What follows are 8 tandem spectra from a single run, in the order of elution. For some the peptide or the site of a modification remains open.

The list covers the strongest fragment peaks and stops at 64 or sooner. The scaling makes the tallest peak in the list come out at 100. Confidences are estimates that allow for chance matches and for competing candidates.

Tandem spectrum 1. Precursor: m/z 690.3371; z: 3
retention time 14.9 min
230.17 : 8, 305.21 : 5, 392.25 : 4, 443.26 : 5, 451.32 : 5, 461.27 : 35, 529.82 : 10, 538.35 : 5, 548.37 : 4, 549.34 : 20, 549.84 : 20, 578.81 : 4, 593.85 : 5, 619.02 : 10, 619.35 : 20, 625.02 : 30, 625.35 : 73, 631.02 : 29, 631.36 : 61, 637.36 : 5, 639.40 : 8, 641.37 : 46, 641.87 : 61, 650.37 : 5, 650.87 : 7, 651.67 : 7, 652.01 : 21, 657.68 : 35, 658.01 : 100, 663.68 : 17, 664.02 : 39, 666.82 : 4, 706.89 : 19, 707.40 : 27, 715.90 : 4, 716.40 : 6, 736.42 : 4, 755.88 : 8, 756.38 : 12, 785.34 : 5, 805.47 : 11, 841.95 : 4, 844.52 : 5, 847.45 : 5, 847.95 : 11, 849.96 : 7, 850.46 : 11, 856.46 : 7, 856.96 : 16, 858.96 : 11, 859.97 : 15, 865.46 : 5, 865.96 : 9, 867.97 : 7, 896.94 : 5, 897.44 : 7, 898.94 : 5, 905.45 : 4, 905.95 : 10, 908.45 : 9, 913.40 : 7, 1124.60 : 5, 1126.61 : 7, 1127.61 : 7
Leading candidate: (+304.21)-SS(+79.97)PEQPRPS(+79.97)TSK(+304.21) [0.98]
PTMs: a TMTpro tag on the N-terminus, phosphorylation on S2, phosphorylation on S9 and a TMTpro tag on K12 | Monoisotopic mass: 2067.9888 Da | Intensity explained: 21% | Protein's organism: Homo sapiens | Precursor neutral mass: 2067.989 Da | Order not shown by the fragments: P3-E4, P6-S9
Annotation: 657.68 (p-H3PO4 3+) | 461.27 (b2-H3PO4) | 707.40 (y10-H3PO4 2+ isotope) | 706.89 (y10-H3PO4 2+) | 756.38 (y10 2+ isotope) | 805.47 (y5-H3PO4) | 529.82 (y7-H3PO4 2+) | 755.88 (y10 2+) | 639.40 (y3) | 913.40 (b5) | 451.32 (y1) | 785.34 (b4) | 305.21 (tag ion) | 593.85 (y8-H3PO4 2+) | 538.35 (y2) | 392.25 (b1) | 578.81 (y7 2+) | 666.82 (b9-H3PO4 2+)

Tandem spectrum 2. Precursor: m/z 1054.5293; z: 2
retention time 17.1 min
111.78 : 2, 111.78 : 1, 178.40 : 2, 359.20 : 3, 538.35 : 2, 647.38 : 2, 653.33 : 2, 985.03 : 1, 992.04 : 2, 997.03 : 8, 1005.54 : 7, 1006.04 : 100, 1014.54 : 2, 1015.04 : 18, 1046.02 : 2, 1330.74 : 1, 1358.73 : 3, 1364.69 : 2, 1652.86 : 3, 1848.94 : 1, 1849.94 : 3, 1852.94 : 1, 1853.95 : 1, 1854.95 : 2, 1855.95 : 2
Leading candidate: (+304.21)-NRS(+79.97)AEEGELAESK(+304.21) [0.60]
Precursor neutral mass: 2107.044 Da
Annotation: 1005.54 (p-H3PO4 2+) | 1046.02 (p-NH3 2+) | 538.35 (y2)

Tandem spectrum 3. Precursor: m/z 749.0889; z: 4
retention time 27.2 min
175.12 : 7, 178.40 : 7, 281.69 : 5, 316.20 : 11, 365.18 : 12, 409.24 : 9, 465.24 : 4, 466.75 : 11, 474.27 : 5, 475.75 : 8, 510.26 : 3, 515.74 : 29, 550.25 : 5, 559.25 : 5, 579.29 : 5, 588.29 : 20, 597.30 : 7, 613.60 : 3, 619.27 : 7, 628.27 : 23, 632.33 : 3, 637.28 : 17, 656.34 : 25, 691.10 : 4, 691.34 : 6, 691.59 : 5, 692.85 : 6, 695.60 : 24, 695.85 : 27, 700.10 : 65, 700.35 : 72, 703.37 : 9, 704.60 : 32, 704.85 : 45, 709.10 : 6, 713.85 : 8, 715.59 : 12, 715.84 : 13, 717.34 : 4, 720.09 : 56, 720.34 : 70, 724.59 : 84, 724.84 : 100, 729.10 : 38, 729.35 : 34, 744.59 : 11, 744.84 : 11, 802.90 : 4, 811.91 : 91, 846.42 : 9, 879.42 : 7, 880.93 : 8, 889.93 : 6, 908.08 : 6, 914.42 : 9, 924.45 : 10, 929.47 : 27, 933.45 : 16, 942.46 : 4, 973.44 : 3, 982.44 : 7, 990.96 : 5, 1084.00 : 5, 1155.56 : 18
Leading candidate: (+304.21)-TRS(+79.97)WDSSS(+79.97)PVDRPEPEAASPTTR [0.85]; (+304.21)-T(+79.97)RSWDSSS(+79.97)PVDRPEPEAASPTTR [0.10]
PTMs: a TMTpro tag on the N-terminus, phosphorylation on S3 and phosphorylation on S8 | Monoisotopic mass: 2992.3290 Da | Intensity explained: 47% | Protein's organism: Homo sapiens | Precursor neutral mass: 2992.326 Da | Order not shown by the fragments: T1-R2, W4-D5, S7-S8, P9-V10, P13-E14, P15-E16, A18-S19, P20-T22
Annotation under the best match: 724.84 (p-H3PO4 4+ isotope) | 811.91 (y15 2+) | 724.59 (p-H3PO4 4+) | 515.74 (b5 2+) | 929.47 (y9) | 656.34 (y12 2+) | 1155.56 (y11) | 637.28 (b8-H3PO4 2+) | 933.45 (y18-H3PO4 2+) | 365.18 (b3 2+) | 744.84 (p-NH3 4+) | 316.20 (b3-H3PO4 2+) | 466.75 (b5-H3PO4 2+) | 744.59 (p-H2O 4+) | 409.24 (b4-H3PO4 2+) | 703.37 (y7) | 846.42 (y16-H3PO4 2+) | 713.85 (y13 2+) | 982.44 (y18 2+) | 175.12 (y1) | 889.93 (y17-H3PO4 2+) | 474.27 (y4) | 281.69 (b2 2+) | 990.96 (y19-H3PO4 2+) | 559.25 (b6 2+) | 550.25 (b6-H2O 2+) | 1084.00 (y20-H3PO4 2+) | 465.24 (y9 2+) | 802.90 (y15-H2O 2+) | 510.26 (b6-H3PO4 2+) | 632.33 (y6) | 973.44 (y18-H2O 2+) | 613.60 (b12 3+)

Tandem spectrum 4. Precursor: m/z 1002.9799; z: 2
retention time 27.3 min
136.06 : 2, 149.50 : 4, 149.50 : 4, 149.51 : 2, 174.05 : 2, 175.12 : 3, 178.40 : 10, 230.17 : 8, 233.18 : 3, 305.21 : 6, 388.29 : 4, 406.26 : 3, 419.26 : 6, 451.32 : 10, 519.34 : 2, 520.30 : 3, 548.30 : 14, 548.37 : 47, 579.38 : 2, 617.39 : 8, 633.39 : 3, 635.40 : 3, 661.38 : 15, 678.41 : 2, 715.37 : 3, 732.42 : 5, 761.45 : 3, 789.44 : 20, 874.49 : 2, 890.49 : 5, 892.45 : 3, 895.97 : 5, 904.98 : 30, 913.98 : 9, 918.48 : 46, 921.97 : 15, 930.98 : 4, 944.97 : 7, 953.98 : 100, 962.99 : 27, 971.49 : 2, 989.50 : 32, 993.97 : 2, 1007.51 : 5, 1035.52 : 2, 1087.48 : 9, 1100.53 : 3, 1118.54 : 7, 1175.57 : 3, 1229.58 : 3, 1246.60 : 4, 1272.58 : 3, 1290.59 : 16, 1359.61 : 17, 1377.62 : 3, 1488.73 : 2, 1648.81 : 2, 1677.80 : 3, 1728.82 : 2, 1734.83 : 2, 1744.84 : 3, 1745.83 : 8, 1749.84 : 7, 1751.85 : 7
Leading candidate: (+304.21)-NELQEPC(+57.02)DS(+79.97)PK(+304.21) [0.99]
PTMs: a TMTpro tag on the N-terminus, carbamidomethylation on C7, phosphorylation on S9 and a TMTpro tag on K11 | Monoisotopic mass: 2003.9521 Da | Intensity explained: 49% | Protein's organism: Homo sapiens | Precursor neutral mass: 2003.945 Da | Order not shown by the fragments: P6-C7
Annotation: 548.37 (y2) | 918.48 (b5) | 989.50 (y6-H3PO4) | 789.44 (b4) | 1359.61 (b9-H3PO4) | 1290.59 (b8) | 661.38 (b3) | 548.30 (b2) | 451.32 (y1) | 1087.48 (y6) | 617.39 (y3-H3PO4) | 1118.54 (y7-H3PO4) | 305.21 (tag ion) | 419.26 (b1) | 890.49 (a5) | 732.42 (y4-H3PO4) | 1246.60 (y8-H3PO4) | 761.45 (a4) | 520.30 (a2) | 715.37 (y3) | 633.39 (a3) | 1175.57 (b7) | 1272.58 (b8-H2O) | 892.45 (y5-H3PO4) | 1488.73 (y10-H3PO4) | 993.97 (p-H2O 2+)

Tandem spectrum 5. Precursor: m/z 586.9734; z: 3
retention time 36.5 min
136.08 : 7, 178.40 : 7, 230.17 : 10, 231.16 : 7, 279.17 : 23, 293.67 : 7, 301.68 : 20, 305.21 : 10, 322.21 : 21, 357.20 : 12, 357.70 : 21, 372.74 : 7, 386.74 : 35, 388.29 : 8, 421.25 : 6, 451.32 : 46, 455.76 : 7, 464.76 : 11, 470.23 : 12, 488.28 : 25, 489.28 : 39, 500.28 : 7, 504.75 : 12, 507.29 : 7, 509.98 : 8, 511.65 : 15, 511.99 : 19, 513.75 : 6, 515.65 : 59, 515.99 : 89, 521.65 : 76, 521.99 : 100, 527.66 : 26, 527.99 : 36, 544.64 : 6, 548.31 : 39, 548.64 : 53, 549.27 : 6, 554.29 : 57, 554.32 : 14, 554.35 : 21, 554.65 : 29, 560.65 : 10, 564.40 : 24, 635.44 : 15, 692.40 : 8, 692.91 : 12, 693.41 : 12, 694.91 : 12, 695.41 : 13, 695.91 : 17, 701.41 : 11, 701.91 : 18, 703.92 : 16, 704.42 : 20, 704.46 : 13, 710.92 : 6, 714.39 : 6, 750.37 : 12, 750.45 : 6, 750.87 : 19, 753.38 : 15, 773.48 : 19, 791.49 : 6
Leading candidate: (+304.21)-RLS(+79.97)ES(+79.97)SALK(+304.21) [0.60]; (+304.21)-RLS(+79.97)ESS(+79.97)ALK(+304.21) [0.40]
Protein's organism: Homo sapiens | Precursor neutral mass: 1757.898 Da
Annotation under the best match: 451.32 (y1) | 386.74 (b4-H3PO4 2+) | 564.40 (y2) | 322.21 (b3-H3PO4 2+) | 635.44 (y3) | 554.32 (p-H3PO4 3+) | 704.46 (y4-H2O) | 470.23 (b5-H3PO4 2+) | 305.21 (tag ion) | 231.16 (b1 2+) | 791.49 (y5-H3PO4) | 513.75 (b6-H3PO4 2+) | 549.27 (b7-H3PO4 2+)

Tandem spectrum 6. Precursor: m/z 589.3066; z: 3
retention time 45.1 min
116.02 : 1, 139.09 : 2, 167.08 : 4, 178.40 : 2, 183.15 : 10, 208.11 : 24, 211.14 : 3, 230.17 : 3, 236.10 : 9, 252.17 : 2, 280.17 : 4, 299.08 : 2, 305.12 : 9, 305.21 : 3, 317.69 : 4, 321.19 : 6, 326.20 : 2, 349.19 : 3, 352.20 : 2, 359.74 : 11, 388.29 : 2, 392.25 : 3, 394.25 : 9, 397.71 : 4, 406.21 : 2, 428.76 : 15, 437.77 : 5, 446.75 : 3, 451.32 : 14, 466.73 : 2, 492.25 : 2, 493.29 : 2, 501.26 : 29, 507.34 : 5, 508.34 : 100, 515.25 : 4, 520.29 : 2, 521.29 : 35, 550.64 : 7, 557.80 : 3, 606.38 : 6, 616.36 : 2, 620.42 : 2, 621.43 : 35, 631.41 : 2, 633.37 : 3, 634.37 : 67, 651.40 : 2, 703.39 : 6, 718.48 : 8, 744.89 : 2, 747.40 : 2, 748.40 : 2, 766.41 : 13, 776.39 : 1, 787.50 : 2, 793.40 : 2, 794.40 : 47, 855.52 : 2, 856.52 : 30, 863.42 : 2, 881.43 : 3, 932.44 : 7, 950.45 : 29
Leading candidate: (+304.21)-SELC(+57.02)SS(+79.97)PLGK(+304.21) [0.99]
PTMs: a TMTpro tag on the N-terminus, carbamidomethylation on C4, phosphorylation on S6 and a TMTpro tag on K10 | Monoisotopic mass: 1764.8978 Da | Intensity explained: 65% | Protein's organism: Homo sapiens | Precursor neutral mass: 1764.898 Da | Order not shown by the fragments: none
Annotation: 508.34 (y2) | 634.37 (b3) | 794.40 (b4) | 521.29 (b2) | 621.43 (y3) | 950.45 (b6-H3PO4) | 451.32 (y1) | 766.41 (a4) | 359.74 (y4 2+) | 183.15 (internal-PL-CO) | 394.25 (y5-H3PO4 2+) | 718.48 (y4) | 606.38 (a3) | 437.77 (y6-H3PO4 2+) | 392.25 (b1) | 881.43 (b5) | 211.14 (internal-PL) | 305.21 (tag ion) | 787.50 (y5-H3PO4) | 863.42 (b5-H2O) | 493.29 (a2) | 616.36 (b3-H2O) | 776.39 (b4-H2O)

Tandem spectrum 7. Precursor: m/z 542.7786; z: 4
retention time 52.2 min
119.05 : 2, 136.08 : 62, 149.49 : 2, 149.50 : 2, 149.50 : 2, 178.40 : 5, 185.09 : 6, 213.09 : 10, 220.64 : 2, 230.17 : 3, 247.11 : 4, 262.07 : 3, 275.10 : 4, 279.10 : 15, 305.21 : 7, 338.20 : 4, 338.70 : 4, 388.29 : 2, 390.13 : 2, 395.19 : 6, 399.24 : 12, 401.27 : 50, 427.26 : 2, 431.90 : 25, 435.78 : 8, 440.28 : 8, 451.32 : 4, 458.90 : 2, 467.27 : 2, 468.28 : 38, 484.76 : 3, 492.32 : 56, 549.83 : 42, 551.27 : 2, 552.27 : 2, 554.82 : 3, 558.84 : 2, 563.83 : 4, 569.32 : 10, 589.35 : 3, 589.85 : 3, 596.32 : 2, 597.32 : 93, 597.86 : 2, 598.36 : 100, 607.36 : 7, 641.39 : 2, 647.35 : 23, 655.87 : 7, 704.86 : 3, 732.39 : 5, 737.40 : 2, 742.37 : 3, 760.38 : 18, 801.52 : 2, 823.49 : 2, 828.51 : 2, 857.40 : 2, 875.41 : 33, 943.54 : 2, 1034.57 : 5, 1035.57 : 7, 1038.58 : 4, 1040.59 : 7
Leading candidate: (+304.21)-YEYDPDIS(+79.97)PPRK(+304.21) [0.99]
PTMs: a TMTpro tag on the N-terminus, phosphorylation on S8 and a TMTpro tag on K12 | Monoisotopic mass: 2167.0848 Da | Intensity explained: 84% | Protein's organism: Homo sapiens | Precursor neutral mass: 2167.085 Da | Order not shown by the fragments: P5-I7, P9-R11
Annotation: 598.36 (y8-H3PO4 2+) | 597.32 (b2) | 136.08 (immonium Y) | 492.32 (y6-H3PO4 2+) | 401.27 (y4 2+) | 549.83 (y7-H3PO4 2+) | 468.28 (b1) | 875.41 (b4) | 431.90 (y8 3+) | 647.35 (y8 2+) | 760.38 (b3) | 279.10 (internal-YD) | 569.32 (a2) | 213.09 (internal-DP) | 440.28 (a1) | 435.78 (y5-H3PO4 2+) | 655.87 (y9-H3PO4 2+) | 305.21 (tag ion) | 185.09 (internal-DP-CO) | 732.39 (a3) | 451.32 (y1) | 742.37 (b3-H2O) | 704.86 (y9 2+) | 484.76 (y5 2+) | 801.52 (y4) | 857.40 (b4-H2O) | 737.40 (y10-H3PO4 2+)

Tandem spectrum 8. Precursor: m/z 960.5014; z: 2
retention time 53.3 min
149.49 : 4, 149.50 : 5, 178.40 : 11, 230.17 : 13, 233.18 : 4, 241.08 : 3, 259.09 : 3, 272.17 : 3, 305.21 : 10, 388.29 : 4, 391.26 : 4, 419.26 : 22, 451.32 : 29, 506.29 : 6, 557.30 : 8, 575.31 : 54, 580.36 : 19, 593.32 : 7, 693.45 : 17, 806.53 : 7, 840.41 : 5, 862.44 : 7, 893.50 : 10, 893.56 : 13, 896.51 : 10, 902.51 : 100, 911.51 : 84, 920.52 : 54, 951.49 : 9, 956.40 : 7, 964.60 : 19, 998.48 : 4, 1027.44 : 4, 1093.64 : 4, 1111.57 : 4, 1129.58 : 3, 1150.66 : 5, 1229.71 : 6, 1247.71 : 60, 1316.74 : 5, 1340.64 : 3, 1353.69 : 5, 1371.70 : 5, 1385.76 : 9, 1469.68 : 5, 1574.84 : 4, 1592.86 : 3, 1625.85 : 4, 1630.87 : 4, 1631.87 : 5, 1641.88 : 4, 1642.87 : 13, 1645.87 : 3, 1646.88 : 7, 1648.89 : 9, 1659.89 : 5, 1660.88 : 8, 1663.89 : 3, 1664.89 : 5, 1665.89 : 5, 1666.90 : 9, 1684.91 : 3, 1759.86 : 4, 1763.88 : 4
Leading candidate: (+304.21)-NSS(+79.97)PGEASLLEK(+304.21) [0.99]
PTMs: a TMTpro tag on the N-terminus, phosphorylation on S3 and a TMTpro tag on K12 | Monoisotopic mass: 1918.9898 Da | Intensity explained: 52% | Protein's organism: Homo sapiens | Precursor neutral mass: 1918.988 Da | Order not shown by the fragments: none
Annotation: 911.51 (p-H3PO4 2+) | 1247.71 (y9) | 575.31 (b3-H3PO4) | 451.32 (y1) | 419.26 (b1) | 964.60 (y6) | 580.36 (y2) | 693.45 (y3) | 893.56 (y5) | 305.21 (tag ion) | 951.49 (p-H2O 2+) | 956.40 (b6) | 806.53 (y4) | 506.29 (b2) | 1229.71 (y9-H2O) | 1150.66 (y8) | 1316.74 (y10-H3PO4) | 1469.68 (b11) | 1371.70 (b11-H3PO4) | 1093.64 (y7) | 391.26 (a1) | 1027.44 (b7) | 1340.64 (b10) | 1129.58 (b9-H3PO4)

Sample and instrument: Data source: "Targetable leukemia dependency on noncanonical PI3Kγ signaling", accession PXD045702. The specimen is from Homo sapiens. Sample conditions: extract: phosphopeptide enrichment (Fe-NTA). Proteins were proteolysed with trypsin. Note that the data were acquired on Orbitrap Fusion Lumos with HCD fragmentation.